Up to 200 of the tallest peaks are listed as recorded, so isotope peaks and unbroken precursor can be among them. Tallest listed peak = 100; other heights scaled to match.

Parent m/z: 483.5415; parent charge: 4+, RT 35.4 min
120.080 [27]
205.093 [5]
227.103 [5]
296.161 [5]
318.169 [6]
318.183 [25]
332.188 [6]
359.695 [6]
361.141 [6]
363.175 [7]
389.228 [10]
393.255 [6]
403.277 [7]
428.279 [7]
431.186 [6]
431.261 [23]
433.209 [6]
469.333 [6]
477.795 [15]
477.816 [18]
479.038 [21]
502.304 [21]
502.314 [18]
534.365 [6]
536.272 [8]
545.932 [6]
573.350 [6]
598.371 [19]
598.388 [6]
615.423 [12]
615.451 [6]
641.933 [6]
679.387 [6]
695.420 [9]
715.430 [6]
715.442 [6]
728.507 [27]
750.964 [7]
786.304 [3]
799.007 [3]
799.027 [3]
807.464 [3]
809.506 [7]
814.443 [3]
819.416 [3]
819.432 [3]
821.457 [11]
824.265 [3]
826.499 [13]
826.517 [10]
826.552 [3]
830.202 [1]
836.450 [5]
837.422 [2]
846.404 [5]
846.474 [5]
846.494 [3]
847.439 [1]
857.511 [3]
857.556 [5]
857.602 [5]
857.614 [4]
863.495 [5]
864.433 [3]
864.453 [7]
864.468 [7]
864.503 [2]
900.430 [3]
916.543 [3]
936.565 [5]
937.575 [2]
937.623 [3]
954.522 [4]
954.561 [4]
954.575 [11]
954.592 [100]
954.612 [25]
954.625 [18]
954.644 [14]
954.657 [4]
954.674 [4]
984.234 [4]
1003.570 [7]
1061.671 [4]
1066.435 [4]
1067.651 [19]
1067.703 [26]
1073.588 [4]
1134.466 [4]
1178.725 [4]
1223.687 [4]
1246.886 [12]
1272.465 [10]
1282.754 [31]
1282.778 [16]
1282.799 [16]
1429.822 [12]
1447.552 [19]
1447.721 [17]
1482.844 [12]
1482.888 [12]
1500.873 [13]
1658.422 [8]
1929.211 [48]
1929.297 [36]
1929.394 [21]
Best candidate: IGFIAFSQIPELAKRIK, 0.99
Mods: none
Molecular formula: C92H151N23O22
Theoretical neutral mass: 1930.1404 Da
Mass error: -1.8 ppm
Explained intensity: 33%
Backbone bonds with an ion: 11 of 16
Organism: Homo sapiens
Observed mass: 1930.137 Da
Stretches of unproven order: I1-F3, A13-R15, I16-K17
Fragment matches:
615.423,y5
728.507,y6
857.556,y7
954.612,y8
477.816,y8^2
1067.703,y9
534.365,y9^2
598.388,y10^2
1282.778,y11
428.279,y11^3
1429.822,y12
715.430,y12^2
1500.873,y13
750.964,y13^2
807.464,y14^2
318.183,b3
431.261,b4
502.304,b5
864.468,b8
836.450,b15^2
936.565,y8-H2O
1178.725,y10-NH3
1482.888,y13-H2O
799.007,y14-NH3^2
846.474,b8-H2O
847.439,b8-NH3
403.277,a4
479.038,prec-H2O^4
695.420,internal-PELAKR
120.080,imm F
937.575,y8-H2O iso1

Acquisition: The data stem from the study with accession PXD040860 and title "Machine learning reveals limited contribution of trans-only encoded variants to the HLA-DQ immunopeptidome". The sample originates from Homo sapiens. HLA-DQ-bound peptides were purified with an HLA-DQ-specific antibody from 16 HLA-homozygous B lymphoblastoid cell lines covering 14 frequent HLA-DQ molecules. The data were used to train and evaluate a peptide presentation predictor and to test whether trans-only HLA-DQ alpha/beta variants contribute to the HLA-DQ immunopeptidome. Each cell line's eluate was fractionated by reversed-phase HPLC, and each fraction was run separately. Digestion: none; peptides measured without protease treatment. Mass spectrometer: TripleTOF 5600.